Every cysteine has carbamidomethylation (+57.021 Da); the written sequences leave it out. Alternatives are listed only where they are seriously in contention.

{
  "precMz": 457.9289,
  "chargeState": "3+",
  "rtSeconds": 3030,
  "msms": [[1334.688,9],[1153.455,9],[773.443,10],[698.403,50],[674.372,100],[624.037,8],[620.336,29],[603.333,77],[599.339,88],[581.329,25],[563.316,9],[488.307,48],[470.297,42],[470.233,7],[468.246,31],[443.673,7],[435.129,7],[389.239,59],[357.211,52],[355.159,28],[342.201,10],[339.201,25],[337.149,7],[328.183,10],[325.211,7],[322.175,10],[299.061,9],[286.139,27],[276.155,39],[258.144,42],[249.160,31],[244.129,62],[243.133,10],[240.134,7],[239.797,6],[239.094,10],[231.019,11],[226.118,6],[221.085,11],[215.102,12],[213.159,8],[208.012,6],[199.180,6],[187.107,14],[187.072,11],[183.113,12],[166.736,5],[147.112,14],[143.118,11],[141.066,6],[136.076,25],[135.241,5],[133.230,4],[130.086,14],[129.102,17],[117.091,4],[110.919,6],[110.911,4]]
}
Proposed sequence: KDLLEVADVLEK
Probability: 99%
Close rivals: nothing close
PTMs: none; Formula: C61H106N14O21; Calculated monoisotopic mass: 1370.7657 Da; Precursor error: -0.6 ppm; Explained intensity: 71%; Backbone bonds with an ion: 10 of 11; Source protein: GrpE protein homolog 1, mitochondrial (GRPEL1, Q9HAV7); Species: Homo sapiens
Matched peaks: 674.372 y6 | 599.339 b5 | 603.333 y5 | 244.129 b2 | 389.239 y3 | 357.211 b3 | 698.403 b6 | 488.307 y4 | 470.297 b4 | 258.144 y2-H2O | 276.155 y2 | 286.139 int VAD | 339.201 b3-H2O | 581.329 b5-H2O | 129.102 y1-H2O | 147.112 y1 | 130.086 y1-NH3 | 187.107 int DV-CO | 215.102 int DV | 187.072 int AD | 773.443 y7 | 342.201 int DLL | 243.133 int LE | 328.183 int DVL | 213.159 int VL | 226.118 b2-H2O

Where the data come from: Material from Homo sapiens was analysed. Fragmentation: HCD.